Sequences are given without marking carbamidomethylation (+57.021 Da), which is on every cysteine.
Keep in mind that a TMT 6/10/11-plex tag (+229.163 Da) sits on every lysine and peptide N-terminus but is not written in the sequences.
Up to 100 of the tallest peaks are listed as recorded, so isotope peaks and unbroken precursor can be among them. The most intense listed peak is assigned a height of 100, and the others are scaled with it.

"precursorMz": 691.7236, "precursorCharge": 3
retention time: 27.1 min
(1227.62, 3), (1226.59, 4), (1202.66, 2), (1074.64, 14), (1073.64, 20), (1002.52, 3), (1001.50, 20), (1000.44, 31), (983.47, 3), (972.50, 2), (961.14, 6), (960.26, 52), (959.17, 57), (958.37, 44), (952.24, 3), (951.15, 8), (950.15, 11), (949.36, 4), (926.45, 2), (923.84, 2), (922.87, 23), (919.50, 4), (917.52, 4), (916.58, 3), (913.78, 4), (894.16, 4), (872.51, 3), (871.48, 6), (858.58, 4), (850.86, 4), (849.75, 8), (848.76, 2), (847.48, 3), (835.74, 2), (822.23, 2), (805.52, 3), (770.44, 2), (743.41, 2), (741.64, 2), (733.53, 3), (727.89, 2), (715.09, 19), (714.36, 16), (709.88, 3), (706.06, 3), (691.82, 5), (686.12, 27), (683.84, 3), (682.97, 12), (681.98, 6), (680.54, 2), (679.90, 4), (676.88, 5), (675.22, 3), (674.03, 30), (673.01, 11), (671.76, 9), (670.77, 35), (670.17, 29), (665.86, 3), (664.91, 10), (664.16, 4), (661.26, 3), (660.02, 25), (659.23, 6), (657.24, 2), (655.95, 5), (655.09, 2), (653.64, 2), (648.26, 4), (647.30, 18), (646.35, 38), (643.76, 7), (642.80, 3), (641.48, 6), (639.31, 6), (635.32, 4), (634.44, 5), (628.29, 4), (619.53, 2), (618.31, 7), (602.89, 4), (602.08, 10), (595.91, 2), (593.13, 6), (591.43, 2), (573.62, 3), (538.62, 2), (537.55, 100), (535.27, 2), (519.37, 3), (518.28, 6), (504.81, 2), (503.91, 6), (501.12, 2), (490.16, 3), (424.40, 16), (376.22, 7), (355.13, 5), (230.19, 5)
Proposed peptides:
  GSGSQPQEPENKK, almost certain, 99%
Modifications: only the fixed ones; Calculated monoisotopic mass: 2072.1471 Da; Error: +0.9 ppm; Bond coverage: 9 of 12; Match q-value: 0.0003; Organism: Homo sapiens; Observed mass: 2072.149 Da
Annotated peaks: y1+ (376.22), y2+ (733.53), y3+ (847.48), y3++ (424.40), y5+ (1073.64), y5++ (537.55), y6+ (1202.66), y6++ (602.08), y8++ (714.36), y12++ (894.16), b4+ (518.28), b5+ (646.35), b6+ (743.41), b7+ (871.48), b8+ (1000.44), b10+ (1226.59), b11++ (670.77), b12++ (849.75), b5-H2O+ (628.29), prec-H2O+++ (686.12), b4+ iso1 (519.37), b5+ iso1 (647.30), b7+ iso1 (872.51), b8+ iso1 (1001.50), y5+ iso1 (1074.64), b10+ iso1 (1227.62)

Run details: The sample analysed here came from Homo sapiens. Experimental condition: fraction: 18. Peptides were generated by digestion with trypsin. Mass spectrometer Orbitrap Fusion Lumos, fragmentation CID. Low-resolution MS/MS; allow 0.5 m/z on fragment masses.